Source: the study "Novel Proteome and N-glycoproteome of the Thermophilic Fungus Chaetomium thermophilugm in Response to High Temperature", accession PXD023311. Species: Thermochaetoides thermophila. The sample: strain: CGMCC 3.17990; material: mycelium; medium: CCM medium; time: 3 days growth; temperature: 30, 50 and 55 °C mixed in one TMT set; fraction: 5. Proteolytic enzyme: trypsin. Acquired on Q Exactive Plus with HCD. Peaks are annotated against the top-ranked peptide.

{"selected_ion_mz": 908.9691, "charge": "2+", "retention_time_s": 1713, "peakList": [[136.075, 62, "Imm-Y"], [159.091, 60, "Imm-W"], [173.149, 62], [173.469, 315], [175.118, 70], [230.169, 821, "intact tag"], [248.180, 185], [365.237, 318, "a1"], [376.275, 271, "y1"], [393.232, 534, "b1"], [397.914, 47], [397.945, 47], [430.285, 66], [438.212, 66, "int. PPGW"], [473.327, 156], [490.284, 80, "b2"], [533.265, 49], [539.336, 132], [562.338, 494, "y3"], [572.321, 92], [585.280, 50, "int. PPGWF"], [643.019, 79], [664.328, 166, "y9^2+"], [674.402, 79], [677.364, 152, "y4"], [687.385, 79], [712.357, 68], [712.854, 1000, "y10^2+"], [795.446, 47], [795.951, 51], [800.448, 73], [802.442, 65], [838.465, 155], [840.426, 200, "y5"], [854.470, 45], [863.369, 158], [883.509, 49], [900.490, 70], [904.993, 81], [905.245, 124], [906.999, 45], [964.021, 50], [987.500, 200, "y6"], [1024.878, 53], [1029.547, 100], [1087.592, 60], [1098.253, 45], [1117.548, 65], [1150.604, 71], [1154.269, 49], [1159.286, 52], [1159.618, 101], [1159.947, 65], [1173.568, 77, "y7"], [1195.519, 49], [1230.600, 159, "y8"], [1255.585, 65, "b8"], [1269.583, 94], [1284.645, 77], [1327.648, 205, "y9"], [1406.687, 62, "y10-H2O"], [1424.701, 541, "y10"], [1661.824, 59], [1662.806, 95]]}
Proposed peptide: [+229.1629]-YPPGWFYDGEK[+229.1629] (99%)
Mods: a TMT 6/10/11-plex tag on the N-terminus and a TMT 6/10/11-plex tag on K11
Error: -0.1 ppm
Explained intensity: 61%
Bond coverage: 9 of 10
From protein: NAD(P)H-dependent D-xylose reductase-like protein (CTHT_0056950, G0SCE7)
Location: 128-138
Protein's organism: Chaetomium thermophilum